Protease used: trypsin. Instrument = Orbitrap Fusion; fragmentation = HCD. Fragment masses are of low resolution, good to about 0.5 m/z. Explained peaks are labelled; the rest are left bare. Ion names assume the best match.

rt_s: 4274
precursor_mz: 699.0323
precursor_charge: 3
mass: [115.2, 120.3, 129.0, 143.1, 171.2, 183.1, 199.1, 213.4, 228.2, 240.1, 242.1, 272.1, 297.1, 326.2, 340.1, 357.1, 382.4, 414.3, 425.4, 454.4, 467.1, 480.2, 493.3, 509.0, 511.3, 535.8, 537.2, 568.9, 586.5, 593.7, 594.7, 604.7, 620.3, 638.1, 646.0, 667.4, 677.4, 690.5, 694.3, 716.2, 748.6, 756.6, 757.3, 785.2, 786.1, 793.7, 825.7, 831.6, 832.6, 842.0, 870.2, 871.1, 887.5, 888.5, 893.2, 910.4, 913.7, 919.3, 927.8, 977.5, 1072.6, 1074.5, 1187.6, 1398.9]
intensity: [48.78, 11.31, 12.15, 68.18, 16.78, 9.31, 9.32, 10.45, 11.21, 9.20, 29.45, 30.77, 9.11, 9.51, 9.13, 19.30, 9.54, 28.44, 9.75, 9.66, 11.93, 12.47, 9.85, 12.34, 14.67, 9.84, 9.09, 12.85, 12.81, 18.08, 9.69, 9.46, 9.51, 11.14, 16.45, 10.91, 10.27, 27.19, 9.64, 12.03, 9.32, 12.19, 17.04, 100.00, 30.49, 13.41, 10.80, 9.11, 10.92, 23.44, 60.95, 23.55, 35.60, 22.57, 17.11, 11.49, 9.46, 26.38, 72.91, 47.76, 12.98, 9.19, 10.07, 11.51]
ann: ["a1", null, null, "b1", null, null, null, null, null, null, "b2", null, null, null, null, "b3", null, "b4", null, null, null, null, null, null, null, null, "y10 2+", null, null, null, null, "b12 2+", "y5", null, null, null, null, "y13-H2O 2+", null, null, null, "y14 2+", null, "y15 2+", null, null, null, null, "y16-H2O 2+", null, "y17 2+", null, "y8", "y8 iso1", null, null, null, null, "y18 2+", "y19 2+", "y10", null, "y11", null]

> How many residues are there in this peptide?
A total of 20 residues.

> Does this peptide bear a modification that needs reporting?
Yes, this peptide carries carbamylation on the N-terminus.

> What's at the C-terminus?
Arginine (R).

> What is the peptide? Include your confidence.
(carb)-VVDGLGNPIDGKGPIQSTER (probable)

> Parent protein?
ATP synthase subunit alpha (atpA, A9W2R3), residues 107 to 126.

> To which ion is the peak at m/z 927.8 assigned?
Identity of m/z 927.8: y18 2+ - the last 18 residues (DGLGNPIDGKGPIQSTER), charge 2+.

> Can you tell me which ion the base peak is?
Ion y15 2+ is the peak at m/z 785.2: the last 15 residues (GNPIDGKGPIQSTER), charge 2+.